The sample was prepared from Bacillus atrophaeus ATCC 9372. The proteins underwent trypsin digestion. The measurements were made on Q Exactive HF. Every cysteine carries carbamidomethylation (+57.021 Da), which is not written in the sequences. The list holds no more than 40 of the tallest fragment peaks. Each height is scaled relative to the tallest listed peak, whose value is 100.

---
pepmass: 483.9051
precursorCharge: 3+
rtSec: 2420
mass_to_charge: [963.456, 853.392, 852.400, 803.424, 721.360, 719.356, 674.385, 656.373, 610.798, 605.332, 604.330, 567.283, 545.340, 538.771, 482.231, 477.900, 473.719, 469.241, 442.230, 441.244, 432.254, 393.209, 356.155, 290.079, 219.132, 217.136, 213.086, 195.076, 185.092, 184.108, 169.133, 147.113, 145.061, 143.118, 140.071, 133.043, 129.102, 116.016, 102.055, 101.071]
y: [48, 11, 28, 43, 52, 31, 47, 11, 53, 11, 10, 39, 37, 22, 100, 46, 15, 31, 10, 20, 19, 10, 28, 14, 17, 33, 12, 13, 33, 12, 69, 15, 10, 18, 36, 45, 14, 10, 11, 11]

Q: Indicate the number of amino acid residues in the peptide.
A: Number of residues: 12.

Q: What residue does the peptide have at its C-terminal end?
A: Lysine (K).

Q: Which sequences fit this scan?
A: QTSGICEELREK
Reliability: 99%

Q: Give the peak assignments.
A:
  482.231 y7++
  610.798 y10++
  963.456 y7
  674.385 y5
  477.900 p-H2O+++
  133.043 imm C(cam)
  803.424 y6
  567.283 y9++
  545.340 y4
  469.241 b5-H2O
  356.155 b4-H2O
  538.771 y8++
  432.254 y3
  473.719 y7-NH3++
  147.113 y1
  129.102 y1-H2O
  290.079 internal CE
  213.086 b2-NH3
  102.055 imm E
  656.373 y5-H2O
  101.071 a1
  393.209 y6-H2O++
  145.061 internal SG